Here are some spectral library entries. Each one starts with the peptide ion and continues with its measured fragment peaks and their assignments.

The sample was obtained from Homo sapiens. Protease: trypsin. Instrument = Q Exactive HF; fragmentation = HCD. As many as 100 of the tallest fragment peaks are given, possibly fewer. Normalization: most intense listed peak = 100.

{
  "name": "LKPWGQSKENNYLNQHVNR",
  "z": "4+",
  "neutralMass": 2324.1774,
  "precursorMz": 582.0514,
  "mz_values": [169.098,175.119,178.054,183.113,200.140,210.025,217.138,217.414,226.116,242.184,252.123,256.144,284.139,289.162,302.937,336.676,355.081,356.097,359.203,380.193,388.227,420.203,428.717,468.059,484.034,521.758,525.286,574.293,600.961,662.992,663.318,688.337,689.660,689.996,690.341,695.340,701.333,702.355,749.848,750.351,759.371,760.359,764.869,767.387,808.398,849.399,856.426,873.446,880.471,892.431,900.936,901.436,993.974,2353.852],
  "intensity_values": [7,16,24,7,7,10,7,34,7,10,6,21,18,10,24,7,14,6,22,16,11,9,19,100,18,21,20,18,10,12,18,17,9,13,8,44,8,7,12,27,19,9,11,17,7,9,36,13,10,13,16,24,10,6],
  "label": ["","y1","","","","","","","","b2","","","","y2","","","","","","","y3","","","","","y17^4+","y4","","b15^3+","y16^3+","","","","","","y17^3+","","","","y6-NH3","","","y12^2+","y6","y13^2+","","","","y7","b15-NH3^2+","y15^2+","y15^2+ 13C","y16^2+",""]
}
Assignment confidence: confident, 99%